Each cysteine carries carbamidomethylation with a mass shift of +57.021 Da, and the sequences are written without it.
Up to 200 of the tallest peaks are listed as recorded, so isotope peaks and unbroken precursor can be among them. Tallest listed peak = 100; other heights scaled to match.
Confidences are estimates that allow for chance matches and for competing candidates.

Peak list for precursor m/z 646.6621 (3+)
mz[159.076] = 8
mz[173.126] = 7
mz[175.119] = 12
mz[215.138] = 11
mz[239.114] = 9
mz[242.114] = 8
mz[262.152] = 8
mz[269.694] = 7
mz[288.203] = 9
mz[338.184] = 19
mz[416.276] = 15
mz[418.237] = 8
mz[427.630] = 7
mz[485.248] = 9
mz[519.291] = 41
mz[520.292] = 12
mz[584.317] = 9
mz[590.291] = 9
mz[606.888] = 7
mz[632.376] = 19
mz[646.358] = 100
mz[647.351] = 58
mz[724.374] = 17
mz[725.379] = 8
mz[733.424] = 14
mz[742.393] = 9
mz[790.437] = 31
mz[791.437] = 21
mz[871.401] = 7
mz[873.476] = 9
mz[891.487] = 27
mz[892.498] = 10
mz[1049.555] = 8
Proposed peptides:
* VTHFVSAM[+15.9949]GTTGTITGVSR (confidence 99%)
Modifications: oxidation on M8
Molecular formula: C82H136N24O28S
Explained intensity: 62%
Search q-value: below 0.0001
Source protein: Cysteine synthase (cysM, Q1LQF9)
Protein positions: 183-201
Protein's organism: Cupriavidus metallidurans
Residues whose order the peaks leave open: V1-H3, S6-A7, G9-T10, G16-V17
Identified fragments: 519.29 is y5 | 790.44 is y8 | 891.49 is y9 | 791.44 is y8 M+1 | 632.38 is y6 | 338.18 is b3 | 724.37 is b7-H2O | 733.42 is y7 | 175.12 is y1 | 520.29 is y5 M+1 | 215.14 is internal-TI | 892.50 is y9 M+1 | 873.48 is y9-H2O | 742.39 is b7 | 239.11 is internal-TH | 584.32 is b5 | 590.29 is y12-NH3++ | 485.25 is b4 | 159.08 is internal-SA | 262.15 is y2 | 725.38 is b7-H2O M+1 | 418.24 is y4 | 1049.56 is y11 | 173.13 is a2 | 871.40 is b8-H2O

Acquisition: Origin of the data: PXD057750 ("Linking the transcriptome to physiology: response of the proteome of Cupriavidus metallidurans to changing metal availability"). Biological source: Cupriavidus metallidurans CH34. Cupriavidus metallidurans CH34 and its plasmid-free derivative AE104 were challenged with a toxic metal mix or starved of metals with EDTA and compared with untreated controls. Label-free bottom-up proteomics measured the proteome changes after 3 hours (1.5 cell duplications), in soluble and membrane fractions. Conditions of this sample: medium: Tris-buffered mineral salt medium with sodium gluconate. The protein sample was treated with trypsin for digestion. The instrument was Orbitrap Exploris 480, and the fragmentation method was HCD.